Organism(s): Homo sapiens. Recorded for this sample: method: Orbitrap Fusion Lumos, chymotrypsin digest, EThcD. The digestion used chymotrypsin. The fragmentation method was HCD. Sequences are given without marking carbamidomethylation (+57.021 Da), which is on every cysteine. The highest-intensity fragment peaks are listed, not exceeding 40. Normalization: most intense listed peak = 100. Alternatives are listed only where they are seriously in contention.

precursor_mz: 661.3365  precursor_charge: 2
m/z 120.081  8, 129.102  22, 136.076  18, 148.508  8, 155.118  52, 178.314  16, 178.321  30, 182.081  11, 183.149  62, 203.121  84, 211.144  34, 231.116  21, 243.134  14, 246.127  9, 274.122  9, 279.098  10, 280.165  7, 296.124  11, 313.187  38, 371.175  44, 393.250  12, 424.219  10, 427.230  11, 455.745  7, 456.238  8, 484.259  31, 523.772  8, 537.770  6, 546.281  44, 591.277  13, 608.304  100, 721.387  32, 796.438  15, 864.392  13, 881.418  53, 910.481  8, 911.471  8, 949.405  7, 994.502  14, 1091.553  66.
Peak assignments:
608.304 y(5)
203.121 a(2)
1091.553 y(9)
183.149 int PI-CO
881.418 y(7)
371.175 int PIC
546.281 y(9)++
313.187 int PSK
211.144 int PI
721.387 y(6)
484.259 int PICL
231.116 b(2)
136.076 Y immonium
994.502 y(8)
591.277 y(5)-NH3
864.392 y(7)-NH3
182.081 y(1)
296.124 y(2)
427.230 int PSKN
279.098 y(2)-NH3
424.219 y(3)
274.122 int IC
246.127 int IC-CO
537.770 y(9)-NH3++
First choice: VMPICLPSKNY
Probability correct: 99%
Also possible: none found
Modified residues: only the fixed ones
Theoretical neutral mass: 1320.6570 Da
Matched intensity: 76%
Backbone bonds with an ion: 8 of 10
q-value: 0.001
Protein match: Haptoglobin-related protein (HPR, P00739)
Residues: 204-214
Organism: Homo sapiens
Precursor neutral mass: 1320.658 Da
Stretches of unproven order: V1-M2, P7-S8